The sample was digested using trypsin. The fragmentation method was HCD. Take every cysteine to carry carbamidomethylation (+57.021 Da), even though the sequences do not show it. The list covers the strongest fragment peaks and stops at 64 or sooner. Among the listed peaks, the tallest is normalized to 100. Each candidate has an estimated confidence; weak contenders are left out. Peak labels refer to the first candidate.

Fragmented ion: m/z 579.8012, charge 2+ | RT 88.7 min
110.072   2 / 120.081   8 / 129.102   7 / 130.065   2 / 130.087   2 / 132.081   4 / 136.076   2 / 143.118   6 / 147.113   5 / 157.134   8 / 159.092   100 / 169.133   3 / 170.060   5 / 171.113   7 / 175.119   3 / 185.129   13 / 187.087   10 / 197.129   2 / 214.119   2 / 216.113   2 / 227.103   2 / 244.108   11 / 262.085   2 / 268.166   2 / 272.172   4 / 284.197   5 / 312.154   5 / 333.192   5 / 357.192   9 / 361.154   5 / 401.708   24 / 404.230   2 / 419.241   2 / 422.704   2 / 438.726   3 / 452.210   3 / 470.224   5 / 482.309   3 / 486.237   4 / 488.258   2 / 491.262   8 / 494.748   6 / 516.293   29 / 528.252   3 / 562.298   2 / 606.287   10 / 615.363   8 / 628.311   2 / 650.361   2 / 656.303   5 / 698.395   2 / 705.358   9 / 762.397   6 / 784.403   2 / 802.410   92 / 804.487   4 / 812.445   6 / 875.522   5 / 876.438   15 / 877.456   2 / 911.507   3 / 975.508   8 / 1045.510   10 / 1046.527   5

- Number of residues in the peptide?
  Peptide length = 10 residues.

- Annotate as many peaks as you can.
  147.113: y1 +K
333.192: y2 +W
404.230: y3 +A
491.262: y4 +S
606.287: y5 +D
705.358: y6 +V
802.410: y7 +P
401.708: y7 2+
494.748: y8 2+ +W
1045.510: y9 +G
171.113: b2 +LG
357.192: b3 +W
129.102: y1-H2O
130.087: y1-NH3
784.403: y7-H2O
486.237: y8-NH3 2+
143.118: a2
169.133: int. PV-CO
197.129: int. PV
216.113: int. GW-CO
244.108: int. GW
312.154: int. PVD
470.224: int. PVDSA
656.303: int. PVDSAW
159.092: immonium W

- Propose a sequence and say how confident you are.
  LGWPVDSAWK
Posterior probability: 99%
Runners-up: none in contention

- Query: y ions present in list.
  y1, y2, y3, y4, y5, y6, y7, y8 and y9.

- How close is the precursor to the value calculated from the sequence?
  From the calculated m/z, 579.8007, an error of +0.8 ppm follows.